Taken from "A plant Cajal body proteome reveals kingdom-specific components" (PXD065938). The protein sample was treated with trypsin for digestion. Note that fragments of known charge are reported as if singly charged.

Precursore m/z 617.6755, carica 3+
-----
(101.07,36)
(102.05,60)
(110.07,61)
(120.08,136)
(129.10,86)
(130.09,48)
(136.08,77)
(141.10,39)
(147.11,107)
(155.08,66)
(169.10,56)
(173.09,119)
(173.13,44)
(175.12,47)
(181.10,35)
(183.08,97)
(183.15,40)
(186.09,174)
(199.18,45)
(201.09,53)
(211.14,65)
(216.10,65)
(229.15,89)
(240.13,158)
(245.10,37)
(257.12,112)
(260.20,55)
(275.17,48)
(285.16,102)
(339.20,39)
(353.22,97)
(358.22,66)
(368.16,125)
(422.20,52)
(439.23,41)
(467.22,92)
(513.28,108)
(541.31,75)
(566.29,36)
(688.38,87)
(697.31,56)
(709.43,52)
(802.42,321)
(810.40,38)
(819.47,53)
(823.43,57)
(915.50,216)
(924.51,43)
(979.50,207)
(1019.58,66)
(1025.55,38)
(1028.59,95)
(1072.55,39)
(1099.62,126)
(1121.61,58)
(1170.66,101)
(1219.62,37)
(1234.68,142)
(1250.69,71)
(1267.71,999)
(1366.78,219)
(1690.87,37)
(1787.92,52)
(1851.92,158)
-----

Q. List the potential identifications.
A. EAGQVVPAALLNFGTHVK
Estimated probability: 99%

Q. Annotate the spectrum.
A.
m/z 101.07: immonium Q
m/z 102.05: a1
m/z 110.07: immonium H
m/z 120.08: immonium F
m/z 129.10: y1-H2O
m/z 130.09: y1-NH3
m/z 141.10: internal PA-CO
m/z 147.11: y1
m/z 169.10: internal PA
m/z 173.09: a2
m/z 183.08: b2-H2O
m/z 186.09: internal GQ
m/z 201.09: b2
m/z 229.15: y2-NH3
m/z 240.13: internal PAA
m/z 257.12: internal AGQ
m/z 285.16: internal GQV
m/z 339.20: internal VPAA
m/z 353.22: internal PAAL
m/z 368.16: b4-H2O
m/z 467.22: b5-H2O
m/z 541.31: y5
m/z 566.29: b6-H2O
m/z 688.38: y6
m/z 802.42: y7
m/z 823.43: b9
m/z 915.50: y8
m/z 1028.59: y9
m/z 1099.62: y10
m/z 1170.66: y11
m/z 1250.69: y12-NH3
m/z 1267.71: y12
m/z 1366.78: y13

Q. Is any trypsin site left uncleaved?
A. No site was missed.

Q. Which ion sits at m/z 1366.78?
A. m/z 1366.78 corresponds to y13, i.e. the last 13 residues (VPAALLNFGTHVK), charge 1+.